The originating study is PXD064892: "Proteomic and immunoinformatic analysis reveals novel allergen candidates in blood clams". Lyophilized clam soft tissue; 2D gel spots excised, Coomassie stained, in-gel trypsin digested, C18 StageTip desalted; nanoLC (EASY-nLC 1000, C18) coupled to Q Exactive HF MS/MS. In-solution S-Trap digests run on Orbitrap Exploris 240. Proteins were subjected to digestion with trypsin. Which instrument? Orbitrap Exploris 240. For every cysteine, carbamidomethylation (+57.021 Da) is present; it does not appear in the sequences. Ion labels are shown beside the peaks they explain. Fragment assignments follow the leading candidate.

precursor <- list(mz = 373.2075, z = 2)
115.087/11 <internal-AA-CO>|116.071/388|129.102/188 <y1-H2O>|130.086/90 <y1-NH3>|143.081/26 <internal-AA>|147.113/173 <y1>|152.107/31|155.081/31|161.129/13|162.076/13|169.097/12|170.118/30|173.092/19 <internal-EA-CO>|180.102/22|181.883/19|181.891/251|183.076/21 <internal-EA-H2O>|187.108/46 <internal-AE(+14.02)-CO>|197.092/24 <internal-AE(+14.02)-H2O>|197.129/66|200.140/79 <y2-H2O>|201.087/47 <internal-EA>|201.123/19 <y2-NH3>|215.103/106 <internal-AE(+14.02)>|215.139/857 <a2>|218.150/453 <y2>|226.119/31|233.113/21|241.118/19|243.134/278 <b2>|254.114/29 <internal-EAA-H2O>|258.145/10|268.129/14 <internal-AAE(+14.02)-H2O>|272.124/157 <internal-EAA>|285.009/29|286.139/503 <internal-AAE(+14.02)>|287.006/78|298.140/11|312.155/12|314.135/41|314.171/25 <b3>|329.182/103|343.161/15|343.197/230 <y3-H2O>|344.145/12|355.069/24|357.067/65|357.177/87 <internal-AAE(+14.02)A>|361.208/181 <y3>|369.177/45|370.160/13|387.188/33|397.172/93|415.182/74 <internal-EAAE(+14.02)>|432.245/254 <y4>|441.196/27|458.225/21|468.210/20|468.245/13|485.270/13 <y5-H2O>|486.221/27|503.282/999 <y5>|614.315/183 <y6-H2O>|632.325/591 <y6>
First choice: LEAAE(+14.02)AK
Conf.: 0.90
Elemental formula: C32H56N8O12
Precursor mass error: -1.8 ppm
Share of listed intensity explained: 78%
Backbone bonds with an ion: 6 of 6
Stretches of unproven order: none